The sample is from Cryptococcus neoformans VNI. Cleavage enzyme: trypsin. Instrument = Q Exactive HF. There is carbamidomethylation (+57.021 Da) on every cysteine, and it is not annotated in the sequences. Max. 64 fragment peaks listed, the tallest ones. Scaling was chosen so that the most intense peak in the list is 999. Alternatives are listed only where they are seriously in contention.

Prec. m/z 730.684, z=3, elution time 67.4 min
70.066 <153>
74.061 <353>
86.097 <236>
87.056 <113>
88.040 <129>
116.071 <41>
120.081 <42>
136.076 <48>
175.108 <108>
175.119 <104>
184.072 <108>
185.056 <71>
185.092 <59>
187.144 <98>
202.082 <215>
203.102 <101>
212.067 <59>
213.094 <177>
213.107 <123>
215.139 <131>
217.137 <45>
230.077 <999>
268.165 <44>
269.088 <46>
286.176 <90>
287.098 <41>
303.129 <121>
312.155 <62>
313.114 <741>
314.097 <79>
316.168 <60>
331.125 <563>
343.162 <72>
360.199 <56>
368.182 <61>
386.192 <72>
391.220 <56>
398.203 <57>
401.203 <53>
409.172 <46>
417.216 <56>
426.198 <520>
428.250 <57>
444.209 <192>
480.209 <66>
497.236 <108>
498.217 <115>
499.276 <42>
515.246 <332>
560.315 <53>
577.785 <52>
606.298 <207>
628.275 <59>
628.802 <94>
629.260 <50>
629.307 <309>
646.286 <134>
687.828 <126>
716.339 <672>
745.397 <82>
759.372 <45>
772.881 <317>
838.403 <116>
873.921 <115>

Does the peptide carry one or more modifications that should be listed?
No, nothing to report.

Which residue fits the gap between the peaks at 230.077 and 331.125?
gap=101.048; residue=threonine (T); residue mass=101.048

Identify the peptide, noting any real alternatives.
  NDTLAMIGYGSQGHGQSLNAR | very high

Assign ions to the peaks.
{"74.061": "imm T", "86.097": "imm L/I", "87.056": "a1", "88.040": "imm D", "136.076": "imm Y", "175.119": "y1", "187.144": "internal-TL-CO", "202.082": "a2", "212.067": "b2-H2O", "215.139": "internal-TL", "230.077": "b2", "268.165": "internal-TLA-H2O", "286.176": "internal-TLA", "303.129": "a3", "313.114": "b3-H2O", "314.097": "b3-NH3", "316.168": "internal-LAM", "331.125": "b3", "360.199": "y3", "401.203": "internal-DTLA", "417.216": "internal-TLAM", "426.198": "b4-H2O", "444.209": "b4", "497.236": "b5-H2O", "498.217": "b5-NH3", "515.246": "b5", "560.315": "y5", "577.785": "y11++", "606.298": "y12++", "628.275": "b6-H2O", "629.260": "b6-NH3", "646.286": "b6", "687.828": "y13++", "716.339": "y14++", "745.397": "y7", "759.372": "b7", "772.881": "y15++", "838.403": "y16++", "873.921": "y17++"}

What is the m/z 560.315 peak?
The signal at m/z 560.315 corresponds to y5, namely the last 5 residues (SLNAR), charge 1+.

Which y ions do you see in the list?
y1, y3, y5, y7, y11, y12, y13, y14, y15, y16 and y17.

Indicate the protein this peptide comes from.
Ketol-acid reductoisomerase, mitochondrial (CNAG_05725, J9VP67), residues 79 to 99.

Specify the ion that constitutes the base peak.
Assignment for m/z 230.077: b2, i.e. the first 2 residues (ND), charge 1+.